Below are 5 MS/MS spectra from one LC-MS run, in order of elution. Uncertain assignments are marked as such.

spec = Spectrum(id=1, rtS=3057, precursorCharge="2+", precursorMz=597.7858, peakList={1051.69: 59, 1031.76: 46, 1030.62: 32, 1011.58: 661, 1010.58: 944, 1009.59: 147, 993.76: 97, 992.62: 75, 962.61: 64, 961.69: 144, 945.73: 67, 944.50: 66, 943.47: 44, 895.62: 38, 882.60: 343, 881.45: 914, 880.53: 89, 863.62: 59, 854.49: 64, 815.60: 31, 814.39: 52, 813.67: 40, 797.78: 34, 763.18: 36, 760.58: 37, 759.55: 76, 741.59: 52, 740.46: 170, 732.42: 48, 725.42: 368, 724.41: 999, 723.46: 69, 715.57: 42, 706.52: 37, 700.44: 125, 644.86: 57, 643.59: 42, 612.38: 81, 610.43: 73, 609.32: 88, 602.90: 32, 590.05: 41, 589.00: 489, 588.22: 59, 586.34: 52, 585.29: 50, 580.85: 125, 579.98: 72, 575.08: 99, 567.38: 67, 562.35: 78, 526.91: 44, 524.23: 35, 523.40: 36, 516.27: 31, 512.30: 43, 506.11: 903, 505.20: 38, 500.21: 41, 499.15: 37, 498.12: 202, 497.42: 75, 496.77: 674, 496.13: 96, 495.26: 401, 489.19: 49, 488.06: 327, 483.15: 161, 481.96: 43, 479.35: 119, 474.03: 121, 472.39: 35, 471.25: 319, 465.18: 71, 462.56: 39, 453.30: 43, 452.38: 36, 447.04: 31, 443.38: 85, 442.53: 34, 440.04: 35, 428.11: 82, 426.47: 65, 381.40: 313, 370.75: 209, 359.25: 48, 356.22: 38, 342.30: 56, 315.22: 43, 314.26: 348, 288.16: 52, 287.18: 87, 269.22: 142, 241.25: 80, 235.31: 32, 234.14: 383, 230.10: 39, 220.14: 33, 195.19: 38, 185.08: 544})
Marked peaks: 234.14 [y_2]; 381.40 [y_3]; 495.26 [y_4]; 881.45 [y_8]; 1010.58 [y_9]; 506.11 [y_9^2+]; 185.08 [b_2]; 314.26 [b_3]; 700.44 [b_7]; 814.39 [b_8]; 961.69 [b_9]; 943.47 [b_9-H2O]; 944.50 [b_9-NH3]; 589.00 [prec-H2O^2+]; 496.13 [y_4 M+1]; 882.60 [y_8 M+1]; 962.61 [b_9 M+1]; 1011.58 [y_9 M+1]
Peptide candidates: {"ALQ(deam)GSLENM(ox)SK": "95%"}
Molecular formula: C48H83N13O20S | Precursor mass error: -2.3 ppm | Share of listed intensity explained: 47% | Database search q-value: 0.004 | From protein: C-type lectin domain family 4 member K (CD207, Q9UJ71) | Order not shown by the fragments: A1-L2, G4-E7, S10-K11

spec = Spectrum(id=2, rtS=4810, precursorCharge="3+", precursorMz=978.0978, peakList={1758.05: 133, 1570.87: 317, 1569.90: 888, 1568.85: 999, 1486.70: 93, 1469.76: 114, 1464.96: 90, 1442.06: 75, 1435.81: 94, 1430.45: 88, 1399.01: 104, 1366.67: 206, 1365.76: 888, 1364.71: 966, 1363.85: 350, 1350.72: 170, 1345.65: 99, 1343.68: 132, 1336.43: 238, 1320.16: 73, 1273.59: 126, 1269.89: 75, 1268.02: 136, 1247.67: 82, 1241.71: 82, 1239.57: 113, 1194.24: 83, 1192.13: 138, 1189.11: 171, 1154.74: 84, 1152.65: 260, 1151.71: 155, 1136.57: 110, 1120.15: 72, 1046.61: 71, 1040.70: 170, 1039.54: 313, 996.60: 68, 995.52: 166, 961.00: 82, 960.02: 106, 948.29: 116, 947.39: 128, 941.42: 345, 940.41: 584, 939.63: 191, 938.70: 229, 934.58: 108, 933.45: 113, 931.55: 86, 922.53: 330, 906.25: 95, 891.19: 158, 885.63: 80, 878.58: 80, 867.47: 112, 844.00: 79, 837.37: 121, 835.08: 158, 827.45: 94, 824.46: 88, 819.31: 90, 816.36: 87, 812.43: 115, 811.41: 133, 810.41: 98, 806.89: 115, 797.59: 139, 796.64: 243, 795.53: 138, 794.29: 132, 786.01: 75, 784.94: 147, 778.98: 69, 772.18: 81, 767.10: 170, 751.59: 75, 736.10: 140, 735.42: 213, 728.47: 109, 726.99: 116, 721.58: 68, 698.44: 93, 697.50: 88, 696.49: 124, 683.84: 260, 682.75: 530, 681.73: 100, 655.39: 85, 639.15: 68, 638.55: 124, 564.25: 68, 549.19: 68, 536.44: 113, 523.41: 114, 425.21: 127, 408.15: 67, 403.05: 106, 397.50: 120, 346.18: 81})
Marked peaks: 549.19 [y_5]; 696.49 [y_6]; 811.41 [y_7]; 940.41 [y_8]; 1039.54 [y_9]; 1152.65 [y_10]; 1364.71 [y_12]; 682.75 [y_12^2+]; 922.53 [y_24^3+]; 523.41 [b_5]; 751.59 [b_7]; 995.52 [b_9]; 1239.57 [b_11]; 1469.76 [b_13]; 735.42 [b_13^2+]; 1568.85 [b_14]; 784.94 [b_14^2+]; 891.19 [b_16^2+]; 947.39 [b_17^2+]; 824.46 [b_15-H2O^2+]; 938.70 [b_17-H2O^2+]; 941.42 [y_8 M+1]; 996.60 [b_9 M+1]; 1040.70 [y_9 M+1]; 1365.76 [y_12 M+1]; 1569.90 [b_14 M+1]
Peptide candidates: {"APKPEDIDEEDDDVPDLVEN(deam)FDEASK": "95%"}
Molecular formula: C124H186N28O54 | Precursor mass error: +1.6 ppm | Share of listed intensity explained: 48% | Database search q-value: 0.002 | From protein: Transcription factor BTF3 homolog 4 (BTF3L4, Q96K17) | Order not shown by the fragments: A1-P2, K3-E5, D6-I7, D8-E9, E10-D11, P15-D16, D22-K26

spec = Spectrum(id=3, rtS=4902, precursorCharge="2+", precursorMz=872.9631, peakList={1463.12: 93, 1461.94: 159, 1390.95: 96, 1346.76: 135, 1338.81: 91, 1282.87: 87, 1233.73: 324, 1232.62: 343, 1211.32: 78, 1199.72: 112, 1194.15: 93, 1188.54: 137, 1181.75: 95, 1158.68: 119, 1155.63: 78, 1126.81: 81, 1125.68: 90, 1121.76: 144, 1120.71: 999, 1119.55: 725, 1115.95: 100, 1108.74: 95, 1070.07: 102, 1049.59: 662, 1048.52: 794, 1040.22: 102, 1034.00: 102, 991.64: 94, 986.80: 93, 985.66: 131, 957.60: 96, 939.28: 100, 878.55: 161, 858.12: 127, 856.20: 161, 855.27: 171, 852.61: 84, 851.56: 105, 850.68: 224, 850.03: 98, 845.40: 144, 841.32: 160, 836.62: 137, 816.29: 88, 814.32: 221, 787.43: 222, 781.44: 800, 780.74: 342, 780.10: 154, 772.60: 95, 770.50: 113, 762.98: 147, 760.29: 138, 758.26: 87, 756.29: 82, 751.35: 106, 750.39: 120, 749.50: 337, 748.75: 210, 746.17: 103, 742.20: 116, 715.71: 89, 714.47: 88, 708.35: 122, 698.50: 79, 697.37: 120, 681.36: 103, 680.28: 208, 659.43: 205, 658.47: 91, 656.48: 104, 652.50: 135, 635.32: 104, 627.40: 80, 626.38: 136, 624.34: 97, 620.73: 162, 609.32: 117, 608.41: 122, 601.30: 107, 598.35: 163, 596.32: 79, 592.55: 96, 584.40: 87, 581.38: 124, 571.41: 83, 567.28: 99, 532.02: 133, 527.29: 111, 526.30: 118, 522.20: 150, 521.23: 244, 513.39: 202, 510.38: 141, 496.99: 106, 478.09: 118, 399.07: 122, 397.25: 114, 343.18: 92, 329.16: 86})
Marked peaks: 521.23 [y_4]; 749.50 [y_6]; 878.55 [y_7]; 991.64 [y_8]; 1048.52 [y_9]; 1119.55 [y_10]; 1232.62 [y_11]; 1346.76 [y_12]; 1461.94 [y_13]; 513.39 [b_5]; 626.38 [b_6]; 697.37 [b_7]; 1125.68 [b_11]; 1338.81 [b_13]; 608.41 [b_6-H2O]; 1108.74 [b_11-NH3]; 750.39 [y_6 M+1]; 1049.59 [y_9 M+1]; 1233.73 [y_11 M+1]; 1463.12 [y_13 M+1]
Peptide candidates: {"LAVN(deam)NIAGIEEVNM(ox)IK": "90%", "LAVNN(deam)IAGIEEVNM(ox)IK": "5%"}
The peaks do not settle the modification site.
Molecular formula: C75H129N19O26S | Precursor mass error: +2.3 ppm | Share of listed intensity explained: 31% | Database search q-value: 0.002 | From protein: Transcription factor BTF3 homolog 4 (BTF3L4, Q96K17) | Order not shown by the fragments: L1-V3, M14-K16

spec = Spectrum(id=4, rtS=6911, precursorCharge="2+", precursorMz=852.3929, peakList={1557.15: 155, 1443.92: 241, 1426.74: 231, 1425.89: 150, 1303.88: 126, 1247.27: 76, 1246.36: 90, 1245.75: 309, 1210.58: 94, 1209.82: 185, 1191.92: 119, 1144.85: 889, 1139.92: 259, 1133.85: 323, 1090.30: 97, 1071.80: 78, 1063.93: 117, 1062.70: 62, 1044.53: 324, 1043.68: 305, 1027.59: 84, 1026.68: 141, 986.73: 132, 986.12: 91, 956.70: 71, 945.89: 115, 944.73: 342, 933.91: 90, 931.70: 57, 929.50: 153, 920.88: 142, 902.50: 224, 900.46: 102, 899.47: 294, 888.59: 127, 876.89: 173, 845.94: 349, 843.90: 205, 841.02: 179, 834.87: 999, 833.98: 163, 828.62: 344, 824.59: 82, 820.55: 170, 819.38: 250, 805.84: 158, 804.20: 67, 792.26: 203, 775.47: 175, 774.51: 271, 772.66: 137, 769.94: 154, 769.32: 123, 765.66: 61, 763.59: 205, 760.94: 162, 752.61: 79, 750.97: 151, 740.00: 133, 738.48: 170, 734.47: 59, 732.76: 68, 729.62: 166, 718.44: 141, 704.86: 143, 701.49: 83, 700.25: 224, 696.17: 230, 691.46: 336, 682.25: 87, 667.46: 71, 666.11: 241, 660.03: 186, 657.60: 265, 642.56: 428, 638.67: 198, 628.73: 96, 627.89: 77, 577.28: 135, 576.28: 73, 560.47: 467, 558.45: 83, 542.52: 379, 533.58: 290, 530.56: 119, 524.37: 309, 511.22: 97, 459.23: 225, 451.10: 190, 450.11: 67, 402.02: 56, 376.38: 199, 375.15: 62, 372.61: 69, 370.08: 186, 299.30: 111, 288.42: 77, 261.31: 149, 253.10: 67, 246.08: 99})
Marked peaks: 261.31 [y_2]; 642.56 [y_5]; 828.62 [y_6]; 899.47 [y_7]; 986.73 [y_8]; 1043.68 [y_9]; 1144.85 [y_10]; 1245.75 [y_11]; 459.23 [b_4]; 560.47 [b_5]; 718.44 [b_7]; 1062.70 [b_10]; 1209.82 [b_11]; 1443.92 [b_13]; 542.52 [b_5-H2O]; 1044.53 [b_10-H2O]; 1425.89 [b_13-H2O]; 900.46 [y_7 M+1]
Peptide candidates: {"SEEITTGSAWFSFLE": "99%"}
Molecular formula: C78H110N16O27 | Precursor mass error: -0.8 ppm | Share of listed intensity explained: 28% | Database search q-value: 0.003 | From protein: Astrocytic phosphoprotein PEA-15 (PEA15, Q15121) | Termini: one end was not made by the enzyme | Order not shown by the fragments: S1-I4, S12-F13, L14-E15

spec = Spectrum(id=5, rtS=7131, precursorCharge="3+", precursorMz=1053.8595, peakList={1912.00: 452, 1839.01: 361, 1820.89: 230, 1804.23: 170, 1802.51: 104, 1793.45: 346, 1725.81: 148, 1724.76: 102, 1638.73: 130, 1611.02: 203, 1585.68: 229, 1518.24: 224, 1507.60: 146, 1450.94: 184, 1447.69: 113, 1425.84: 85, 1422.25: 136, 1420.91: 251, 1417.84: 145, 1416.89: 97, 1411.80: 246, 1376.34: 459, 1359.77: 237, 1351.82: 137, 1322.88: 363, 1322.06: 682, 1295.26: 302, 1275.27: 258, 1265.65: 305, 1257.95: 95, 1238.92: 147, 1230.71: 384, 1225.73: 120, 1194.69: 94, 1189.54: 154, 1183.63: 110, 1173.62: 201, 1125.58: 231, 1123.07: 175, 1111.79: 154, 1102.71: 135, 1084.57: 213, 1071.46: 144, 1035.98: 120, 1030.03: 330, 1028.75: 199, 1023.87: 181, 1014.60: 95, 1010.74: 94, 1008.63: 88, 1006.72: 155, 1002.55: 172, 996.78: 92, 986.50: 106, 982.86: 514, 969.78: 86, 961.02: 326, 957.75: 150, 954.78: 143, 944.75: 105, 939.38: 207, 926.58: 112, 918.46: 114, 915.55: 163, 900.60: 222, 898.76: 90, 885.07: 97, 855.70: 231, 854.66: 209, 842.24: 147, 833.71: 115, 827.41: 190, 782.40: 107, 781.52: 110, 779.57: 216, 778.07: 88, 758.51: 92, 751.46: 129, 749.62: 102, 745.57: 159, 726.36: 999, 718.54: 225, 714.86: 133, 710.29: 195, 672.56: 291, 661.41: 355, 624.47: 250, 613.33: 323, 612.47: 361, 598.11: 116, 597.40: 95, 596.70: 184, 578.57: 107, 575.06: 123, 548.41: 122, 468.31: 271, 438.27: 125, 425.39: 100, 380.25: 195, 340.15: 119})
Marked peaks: none
Peptide candidates: unknown

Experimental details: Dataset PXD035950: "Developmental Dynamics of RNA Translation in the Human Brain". The sample was prepared from Homo sapiens. Conditions of this sample: material: cerebral cortex; time: prenatal. Digestion was done with trypsin. The spectra come from LTQ Orbitrap Velos, and fragmentation was by CID. Expect fragment mass errors of up to 0.5 m/z.